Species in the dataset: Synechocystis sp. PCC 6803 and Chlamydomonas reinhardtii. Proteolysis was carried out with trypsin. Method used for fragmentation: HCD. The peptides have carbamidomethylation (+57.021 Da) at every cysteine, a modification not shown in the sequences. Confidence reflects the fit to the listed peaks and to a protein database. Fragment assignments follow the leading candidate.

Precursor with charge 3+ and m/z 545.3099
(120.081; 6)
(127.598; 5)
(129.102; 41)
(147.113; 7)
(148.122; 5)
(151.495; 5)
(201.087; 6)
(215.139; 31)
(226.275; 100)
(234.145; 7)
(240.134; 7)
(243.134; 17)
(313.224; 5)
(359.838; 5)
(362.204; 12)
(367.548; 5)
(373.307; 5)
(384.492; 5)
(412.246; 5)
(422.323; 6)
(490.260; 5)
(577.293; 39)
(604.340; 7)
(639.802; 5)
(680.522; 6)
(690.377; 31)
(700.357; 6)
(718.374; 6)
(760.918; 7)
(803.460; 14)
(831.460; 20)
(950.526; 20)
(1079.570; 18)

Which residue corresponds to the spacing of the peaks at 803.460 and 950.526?
A residue mass of 147.068, that of phenylalanine (F), matches the observed gap of 147.066.

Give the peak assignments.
[(147.11, "y1 +K"), (234.15, "y2 +S"), (362.20, "y4 +GA"), (490.26, "y5 +Q"), (577.29, "y6 +S"), (690.38, "y7 +L"), (803.46, "y8 +I"), (950.53, "y9 +F"), (1079.57, "y10 +E"), (604.34, "y11 2+ +K"), (760.92, "y14 2+ +EAL"), (243.13, "b2 +IE"), (831.46, "b7"), (129.10, "y1-H2O"), (215.14, "a2"), (201.09, "internal EA"), (313.22, "internal ALK"), (120.08, "imm F")]

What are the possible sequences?
IEALKEFILSQGASK (confidence 99%)

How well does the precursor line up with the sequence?
By calculation the m/z is 545.3102, which means an error of -0.5 ppm.

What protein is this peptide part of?
glutamate--tRNA ligase (CHLRE_11g467547v5, A8JF35, Chlamydomonas reinhardtii), residues 510 to 524.